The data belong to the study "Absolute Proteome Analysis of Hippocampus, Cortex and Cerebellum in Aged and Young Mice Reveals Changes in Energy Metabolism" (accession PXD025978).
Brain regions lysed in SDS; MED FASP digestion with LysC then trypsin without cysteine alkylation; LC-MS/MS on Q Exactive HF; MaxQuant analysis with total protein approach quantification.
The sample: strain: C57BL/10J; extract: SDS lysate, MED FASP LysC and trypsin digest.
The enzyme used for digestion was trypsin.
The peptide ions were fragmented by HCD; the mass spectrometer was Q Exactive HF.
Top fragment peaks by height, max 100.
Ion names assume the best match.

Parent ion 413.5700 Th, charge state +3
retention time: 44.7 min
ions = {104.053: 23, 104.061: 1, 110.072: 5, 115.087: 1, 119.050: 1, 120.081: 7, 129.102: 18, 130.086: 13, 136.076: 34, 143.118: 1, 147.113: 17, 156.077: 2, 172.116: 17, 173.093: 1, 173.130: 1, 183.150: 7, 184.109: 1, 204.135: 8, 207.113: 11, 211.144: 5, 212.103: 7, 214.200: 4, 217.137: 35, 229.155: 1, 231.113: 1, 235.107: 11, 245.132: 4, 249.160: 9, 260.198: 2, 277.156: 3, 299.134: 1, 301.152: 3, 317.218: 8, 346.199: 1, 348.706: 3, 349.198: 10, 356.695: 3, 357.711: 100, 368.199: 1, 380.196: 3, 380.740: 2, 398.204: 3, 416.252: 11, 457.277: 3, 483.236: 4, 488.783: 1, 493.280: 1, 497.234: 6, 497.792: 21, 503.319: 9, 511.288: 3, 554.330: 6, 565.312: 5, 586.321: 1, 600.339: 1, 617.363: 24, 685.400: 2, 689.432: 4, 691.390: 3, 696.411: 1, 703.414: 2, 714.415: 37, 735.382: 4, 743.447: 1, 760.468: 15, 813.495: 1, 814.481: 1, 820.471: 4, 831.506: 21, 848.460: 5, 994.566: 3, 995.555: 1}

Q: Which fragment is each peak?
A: [(147.113, "y1"), (260.198, "y2"), (689.432, "y6"), (760.468, "y7"), (380.740, "y7++"), (831.506, "y8"), (416.252, "y8++"), (994.566, "y9"), (497.792, "y9++"), (554.330, "y10++"), (245.132, "b2"), (129.102, "y1-H2O"), (130.086, "y1-NH3"), (743.447, "y7-NH3"), (813.495, "y8-H2O"), (814.481, "y8-NH3"), (488.783, "y9-H2O++"), (217.137, "a2"), (104.053, "immonium M"), (136.076, "immonium Y")]

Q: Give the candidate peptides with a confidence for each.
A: {"MLYAATRATLK": "confident"}
Probable second peptide in the scan: LPNSVLGK, 2+, precursor 414.25. Ions: y2 204.135, b2 211.144, y3 317.218, y5 503.319, b5 511.288, y6 617.363, y7 714.415